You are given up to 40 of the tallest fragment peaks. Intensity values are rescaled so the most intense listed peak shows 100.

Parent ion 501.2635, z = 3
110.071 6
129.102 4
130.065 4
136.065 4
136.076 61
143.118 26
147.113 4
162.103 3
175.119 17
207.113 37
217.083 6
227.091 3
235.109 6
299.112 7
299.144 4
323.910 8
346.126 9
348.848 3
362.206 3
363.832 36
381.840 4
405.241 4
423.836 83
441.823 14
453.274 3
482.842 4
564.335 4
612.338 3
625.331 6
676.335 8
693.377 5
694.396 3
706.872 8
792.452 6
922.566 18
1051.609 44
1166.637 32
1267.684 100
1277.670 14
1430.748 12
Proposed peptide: AYTDELVELHRR, probability 0.99
Modifications: none | Molecular formula: C65H104N20O21 | Monoisotopic mass: 1500.7685 Da | Error: +0.1 ppm | Backbone bonds with an ion: 7 of 11 | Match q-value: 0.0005 | Organism: Homo sapiens | Neutral mass: 1500.769 Da | Stretches of unproven order: V7-R11
Peak labels:
y1: 175.119
y6 2+: 405.241
y7: 922.566
y8: 1051.609
y9: 1166.637
y10: 1267.684
y11: 1430.748
b2: 235.109
y4-NH3: 564.335
y5-NH3: 693.377
y6-NH3: 792.452
y7-NH3 2+: 453.274
y11-H2O 2+: 706.872
a2: 207.113
int TD: 217.083
int TDE: 346.126
imm. H: 110.071
imm. Y: 136.076

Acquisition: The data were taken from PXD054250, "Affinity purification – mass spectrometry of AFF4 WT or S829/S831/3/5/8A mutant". Biological source: Homo sapiens. The sample: strain: HEK293T; material: cells; treatment: insulin; dose: 100 nM; time: 30 min; extract: anti-FLAG immunoprecipitation. The digesting enzyme was trypsin. Source instrument: Orbitrap Fusion Lumos. Multiply charged fragments may be listed at their singly charged m/z, since the data were charge-deconvoluted.